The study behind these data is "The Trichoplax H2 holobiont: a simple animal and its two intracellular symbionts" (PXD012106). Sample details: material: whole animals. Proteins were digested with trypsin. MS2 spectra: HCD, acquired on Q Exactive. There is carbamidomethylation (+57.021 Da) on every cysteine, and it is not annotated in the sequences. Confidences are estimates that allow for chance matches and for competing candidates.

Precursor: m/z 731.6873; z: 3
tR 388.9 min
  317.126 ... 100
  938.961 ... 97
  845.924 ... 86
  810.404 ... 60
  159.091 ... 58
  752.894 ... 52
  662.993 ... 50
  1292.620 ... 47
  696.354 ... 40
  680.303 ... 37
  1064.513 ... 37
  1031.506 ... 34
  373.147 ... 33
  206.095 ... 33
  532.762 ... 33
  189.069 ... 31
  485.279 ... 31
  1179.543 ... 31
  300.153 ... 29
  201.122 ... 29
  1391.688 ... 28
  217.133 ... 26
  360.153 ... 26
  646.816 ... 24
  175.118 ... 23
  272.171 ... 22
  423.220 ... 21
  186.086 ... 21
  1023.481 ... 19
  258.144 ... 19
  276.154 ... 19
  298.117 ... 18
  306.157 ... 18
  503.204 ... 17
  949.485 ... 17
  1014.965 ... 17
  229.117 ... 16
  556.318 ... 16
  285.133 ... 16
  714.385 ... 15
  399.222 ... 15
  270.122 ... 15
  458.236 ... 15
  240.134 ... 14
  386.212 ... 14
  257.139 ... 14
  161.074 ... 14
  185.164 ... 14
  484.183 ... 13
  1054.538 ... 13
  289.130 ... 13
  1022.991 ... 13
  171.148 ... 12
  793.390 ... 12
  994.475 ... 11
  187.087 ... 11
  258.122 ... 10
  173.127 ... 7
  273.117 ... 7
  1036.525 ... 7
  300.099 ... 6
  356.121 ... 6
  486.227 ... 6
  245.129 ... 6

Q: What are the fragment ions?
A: 317.126 is b3, 938.961 is y15²⁺, 845.924 is y14²⁺, 810.404 is y13²⁺, 159.091 is imm. W, 752.894 is y12²⁺, 1292.620 is y10, 696.354 is y11²⁺, 680.303 is y5, 1064.513 is y8, 1031.506 is y17²⁺, 373.147 is int WAD, 532.762 is y8²⁺, 189.069 is b2, 1179.543 is y9, 300.153 is int ADI, 201.122 is int DI-CO, 1391.688 is y11, 646.816 is y10²⁺, 423.220 is y3, 186.086 is int GQ, 258.144 is y2-H2O, 276.154 is y2, 503.204 is b4, 949.485 is y7, 1014.965 is b17-H2O²⁺, 229.117 is int DI, 399.222 is int ADIV, 161.074 is a2, 289.130 is a3, 1022.991 is y17-NH3²⁺, 793.390 is y6, 994.475 is y16-NH3²⁺, 258.122 is int WA, 300.099 is b3-NH3

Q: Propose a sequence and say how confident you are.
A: MGQWADIVIDDRLPCFEK (confidence 0.99)

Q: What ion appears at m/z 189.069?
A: The ion b2 accounts for m/z 189.069: the first 2 residues (MG), charge 1+.

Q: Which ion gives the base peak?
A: m/z 317.126 = b3; the first 3 residues (MGQ), charge 1+.